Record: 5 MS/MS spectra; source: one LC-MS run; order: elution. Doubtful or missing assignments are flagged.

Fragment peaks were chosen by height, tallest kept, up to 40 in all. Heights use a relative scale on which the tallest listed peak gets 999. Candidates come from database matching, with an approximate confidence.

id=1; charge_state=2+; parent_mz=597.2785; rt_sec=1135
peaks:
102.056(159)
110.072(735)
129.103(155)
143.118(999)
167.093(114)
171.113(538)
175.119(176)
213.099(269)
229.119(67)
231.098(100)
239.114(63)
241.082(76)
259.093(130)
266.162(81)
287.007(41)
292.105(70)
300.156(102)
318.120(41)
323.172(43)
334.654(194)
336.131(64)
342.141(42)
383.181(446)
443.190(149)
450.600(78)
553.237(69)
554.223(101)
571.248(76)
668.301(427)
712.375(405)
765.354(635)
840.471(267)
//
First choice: AVEEPPQTEH(cam) (0.75)
Matched peaks: 102.056 [immonium E] | 110.072 [immonium H] | 143.118 [a(2)] | 171.113 [b(2)] | 213.099 [y(1)] | 229.119 [VE internal] | 231.098 [TE internal] | 241.082 [EE-H2O internal] | 259.093 [EE internal] | 300.156 [b(3)] | 323.172 [PPQ internal] | 334.654 [y(5)++] | 342.141 [y(2)] | 383.181 [y(6)++] | 443.190 [y(3)] | 553.237 [y(4)-H2O] | 554.223 [y(4)-NH3] | 571.248 [y(4)] | 668.301 [y(5)] | 765.354 [y(6)]

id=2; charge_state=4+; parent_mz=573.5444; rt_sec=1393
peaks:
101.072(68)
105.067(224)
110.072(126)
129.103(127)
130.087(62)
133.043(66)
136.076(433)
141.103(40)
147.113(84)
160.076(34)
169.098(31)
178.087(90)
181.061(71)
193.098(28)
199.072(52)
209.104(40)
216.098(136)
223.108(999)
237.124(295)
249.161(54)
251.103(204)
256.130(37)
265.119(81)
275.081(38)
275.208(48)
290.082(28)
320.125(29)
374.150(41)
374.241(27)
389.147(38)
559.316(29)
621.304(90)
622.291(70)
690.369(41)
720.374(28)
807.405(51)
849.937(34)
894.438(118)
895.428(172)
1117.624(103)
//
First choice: SQTYIC(cam)NVAHPASSTK(cam)VDKK (0.25); else SQTYIC(cam)NVAHPASSTKVD(cam)KK (0.10)
Matched peaks (first sequence): 101.072 [immonium Q] | 110.072 [immonium H] | 129.103 [y(1)-H2O] | 130.087 [y(1)-NH3] | 133.043 [immonium C(cam)] | 136.076 [immonium Y] | 147.113 [y(1)] | 199.072 [b(2)-NH3] | 216.098 [b(2)] | 256.130 [PAS internal] | 275.208 [y(2)] | 374.150 [C(cam)NV internal] | 559.316 [y(10)++] | 849.937 [y(15)++] | 1117.624 [y(10)]

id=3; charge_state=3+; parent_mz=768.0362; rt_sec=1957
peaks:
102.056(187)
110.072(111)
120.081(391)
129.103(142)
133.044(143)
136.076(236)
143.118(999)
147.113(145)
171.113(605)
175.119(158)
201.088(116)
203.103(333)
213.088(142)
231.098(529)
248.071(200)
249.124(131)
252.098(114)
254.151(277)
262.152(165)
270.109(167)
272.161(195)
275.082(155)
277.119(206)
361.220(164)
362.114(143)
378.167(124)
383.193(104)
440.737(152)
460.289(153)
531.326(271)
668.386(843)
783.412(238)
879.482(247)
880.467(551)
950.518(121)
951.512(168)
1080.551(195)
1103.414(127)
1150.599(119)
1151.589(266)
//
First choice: AVTEFESC(cam)NLAEAPN(deam)HAVVSR (0.99)
Order taken from the database: A1-V2, E4-L10
Matched peaks: 102.056 [immonium E] | 110.072 [immonium H] | 120.081 [immonium F] | 133.044 [immonium C(cam)] | 143.118 [a(2)] | 171.113 [b(2)] | 175.119 [y(1)] | 201.088 [AE internal] | 203.103 [TE-CO internal] | 213.088 [PN(deam) internal] | 231.098 [TE internal] | 248.071 [SC(cam) internal] | 249.124 [EF-CO internal] | 254.151 [b(3)-H2O] | 262.152 [y(2)] | 272.161 [b(3)] | 275.082 [C(cam)N internal] | 277.119 [EF internal] | 361.220 [y(3)] | 362.114 [SC(cam)N internal] | 378.167 [TEF internal] | 383.193 [b(4)-H2O] | 440.737 [y(8)++] | 460.289 [y(4)] | 531.326 [y(5)] | 668.386 [y(6)] | 783.412 [y(7)] | 880.467 [y(8)] | 951.512 [y(9)] | 1080.551 [y(10)] | 1151.589 [y(11)]

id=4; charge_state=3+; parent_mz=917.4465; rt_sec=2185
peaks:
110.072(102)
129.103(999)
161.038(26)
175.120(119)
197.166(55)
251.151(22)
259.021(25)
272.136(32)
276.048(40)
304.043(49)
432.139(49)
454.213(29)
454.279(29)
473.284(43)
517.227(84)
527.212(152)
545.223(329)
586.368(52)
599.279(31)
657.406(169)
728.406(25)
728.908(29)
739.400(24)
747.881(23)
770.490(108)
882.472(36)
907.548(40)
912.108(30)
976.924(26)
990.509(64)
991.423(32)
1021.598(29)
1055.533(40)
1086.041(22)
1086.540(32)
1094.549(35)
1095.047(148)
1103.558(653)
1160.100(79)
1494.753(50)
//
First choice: unidentified

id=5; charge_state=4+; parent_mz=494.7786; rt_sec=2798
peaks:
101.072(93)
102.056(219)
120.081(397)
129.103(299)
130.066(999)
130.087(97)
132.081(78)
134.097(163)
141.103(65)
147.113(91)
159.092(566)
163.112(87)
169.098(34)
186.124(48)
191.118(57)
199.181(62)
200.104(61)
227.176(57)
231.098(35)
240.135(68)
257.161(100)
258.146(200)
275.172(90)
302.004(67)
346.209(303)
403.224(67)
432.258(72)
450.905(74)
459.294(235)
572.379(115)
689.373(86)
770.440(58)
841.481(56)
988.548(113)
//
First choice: (cam)-LKDKEVAFWTELLAQK (0.50); else LK(cam)DKEVAFWTELLAQK (0.05); else LKDK(cam)EVAFWTELLAQK (0.05)
Matched peaks (first sequence): 101.072 [immonium Q] | 102.056 [immonium E] | 120.081 [immonium F] | 129.103 [y(1)-H2O] | 130.087 [y(1)-NH3] | 141.103 [b(2)-H2O++] | 147.113 [y(1)] | 159.092 [immonium W] | 199.181 [LL-CO internal] | 200.104 [AQ internal] | 227.176 [LL internal] | 231.098 [TE internal] | 257.161 [y(2)-H2O] | 258.146 [y(2)-NH3] | 275.172 [y(2)] | 346.209 [y(3)] | 459.294 [y(4)] | 572.379 [y(5)] | 770.440 [b(6)] | 841.481 [b(7)] | 988.548 [b(8)]

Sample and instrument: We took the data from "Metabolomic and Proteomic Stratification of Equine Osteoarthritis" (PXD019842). The analysed material came from Equus caballus. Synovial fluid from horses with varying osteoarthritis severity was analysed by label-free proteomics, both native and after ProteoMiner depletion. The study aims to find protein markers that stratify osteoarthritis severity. Sample conditions: material: synovial fluid; extract: native (no depletion). Protease for the digest: trypsin. Acquired on Q Exactive.